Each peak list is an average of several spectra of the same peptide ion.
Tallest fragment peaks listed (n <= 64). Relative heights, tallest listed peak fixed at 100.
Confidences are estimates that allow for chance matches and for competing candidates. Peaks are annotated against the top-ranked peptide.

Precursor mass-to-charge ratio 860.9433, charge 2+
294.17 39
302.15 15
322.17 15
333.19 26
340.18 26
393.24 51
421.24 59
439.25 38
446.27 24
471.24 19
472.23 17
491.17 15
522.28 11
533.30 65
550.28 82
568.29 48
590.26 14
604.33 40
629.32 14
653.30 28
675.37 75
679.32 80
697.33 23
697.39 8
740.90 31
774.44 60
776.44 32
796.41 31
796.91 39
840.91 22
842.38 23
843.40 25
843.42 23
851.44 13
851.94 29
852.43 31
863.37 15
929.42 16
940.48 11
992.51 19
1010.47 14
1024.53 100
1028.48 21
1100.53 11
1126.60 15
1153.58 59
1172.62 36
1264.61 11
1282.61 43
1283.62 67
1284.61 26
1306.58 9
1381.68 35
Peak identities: 333.19 -> y2 +WK, 446.27 -> y3 +L, 533.30 -> y4 +S, 604.33 -> y5 +A, 675.37 -> y6 +A, 774.44 -> y7 +V, 1024.53 -> y9 +YS, 1153.58 -> y10 +E, 1282.61 -> y11 +E, 1381.68 -> y12 +V, 796.41 -> y14²⁺ +PL, 340.18 -> b3 +EPL, 439.25 -> b4 +V, 568.29 -> b5 +E, 697.33 -> b6 +E, 1264.61 -> y11-H2O, 322.17 -> b3-H2O, 421.24 -> b4-H2O, 550.28 -> b5-H2O, 679.32 -> b6-H2O, 842.38 -> b7-H2O, 929.42 -> b8-H2O, 1028.48 -> b9-H2O, 851.94 -> parent-H2O²⁺, 852.43 -> parent-NH3²⁺, 471.24 -> internal-LVEE, 796.91 -> y14²⁺ isotope, 1283.62 -> y11 isotope, 1284.61 -> y11 2nd isotope
Best match: EPLVEEYSVAASLWK
Probability correct: 0.99
PTMs: none
Chemical formula: C80H121N17O25
Calculated mass: 1719.8720 Da
Intensity explained: 71%
Residues whose order the peaks leave open: P2-L3, Y7-S8, W14-K15

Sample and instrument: The analysed material came from Zea mays. Tandem mass spectra were obtained by CID.